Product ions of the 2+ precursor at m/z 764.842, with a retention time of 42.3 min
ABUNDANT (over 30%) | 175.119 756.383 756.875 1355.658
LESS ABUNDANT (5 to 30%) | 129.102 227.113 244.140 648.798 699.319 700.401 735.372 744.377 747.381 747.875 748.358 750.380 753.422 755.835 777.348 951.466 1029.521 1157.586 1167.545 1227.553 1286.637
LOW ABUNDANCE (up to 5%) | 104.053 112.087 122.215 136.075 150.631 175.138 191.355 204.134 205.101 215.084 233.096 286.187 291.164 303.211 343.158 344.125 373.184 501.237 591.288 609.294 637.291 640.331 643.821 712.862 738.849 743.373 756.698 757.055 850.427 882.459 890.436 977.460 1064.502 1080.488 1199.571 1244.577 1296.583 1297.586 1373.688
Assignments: 204.134 -> y2+ +GK; 291.164 -> y3+ +S; 591.288 -> y5+ +WN; 850.427 -> y7+ +MK; 951.466 -> y8+ +T; 1167.545 -> y10+ +SE; 1296.583 -> y11+ +E; 648.798 -> y11++; 699.319 -> y12++ +T; 233.096 -> b2+ +MT; 129.102 -> y1-H2O+; 215.084 -> b2-H2O+; 344.125 -> b3-H2O+; 205.101 -> a2+; 755.835 -> precursor-H2O++; 104.053 -> M immonium; 1297.586 -> y11+ M+1
Proposed sequence: MTESETMKWNSGK
How sure: very likely
Mods: none | Molecular formula: C63H101N17O23S2 | Calculated mass: 1527.6698 Da | Bonds covered: 8 of 12 | Stretches of unproven order: S4-E5, M7-K8, W9-N10, G12-K13
Looks chimeric with: SREQFELSSYKR [z=2] - 175.119 -> y1+; 244.140 -> b2+; 303.211 -> y2+; 373.184 -> b3+; 501.237 -> b4+; 753.422 -> y6+; 777.348 -> b6+; 890.436 -> b7+; 1064.502 -> b9+; 1157.586 -> y9+; 1286.637 -> y10+; 1355.658 -> b11+

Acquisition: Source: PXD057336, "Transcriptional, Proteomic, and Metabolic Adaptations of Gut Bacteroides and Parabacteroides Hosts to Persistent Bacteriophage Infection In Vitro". Proteolysis: trypsin. Instrument: Orbitrap Exploris 480; fragmentation: HCD.